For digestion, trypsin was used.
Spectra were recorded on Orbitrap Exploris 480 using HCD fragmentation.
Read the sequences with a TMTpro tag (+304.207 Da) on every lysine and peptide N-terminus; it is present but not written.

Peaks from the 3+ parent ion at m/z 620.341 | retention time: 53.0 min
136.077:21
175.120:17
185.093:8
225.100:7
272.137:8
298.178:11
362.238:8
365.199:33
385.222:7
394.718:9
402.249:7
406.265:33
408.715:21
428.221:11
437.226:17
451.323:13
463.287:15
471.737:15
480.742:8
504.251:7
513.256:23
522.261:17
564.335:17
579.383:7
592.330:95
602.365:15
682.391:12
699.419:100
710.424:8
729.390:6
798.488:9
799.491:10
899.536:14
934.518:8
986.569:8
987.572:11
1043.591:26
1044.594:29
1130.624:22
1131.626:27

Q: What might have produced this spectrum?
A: GTEHSGSTVPSILNR
Confidence in the match: 0.99
Not ruled out: -

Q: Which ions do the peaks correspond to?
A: {"y6": 699.419, "b3": 592.330, "b4(2+)": 365.199, "y10 M+1": 1044.594, "y11 M+1": 1131.626, "y10": 1043.591, "y11": 1130.624, "b5(2+)": 408.715, "a3": 564.335, "b8-H2O(2+)": 522.261, "y1": 175.120, "b6(2+)": 437.226, "b7-H2O(2+)": 471.737, "y5": 602.365, "b2": 463.287, "y8": 899.536, "y6-NH3": 682.391, "b6-H2O(2+)": 428.221, "internal TVP": 298.178, "y7": 798.488, "b7(2+)": 480.742, "y2-NH3": 272.137, "y9": 986.569, "b1": 362.238, "internal PS": 185.093, "y3": 402.249, "internal HS": 225.100, "y3-NH3": 385.222, "b4": 729.390}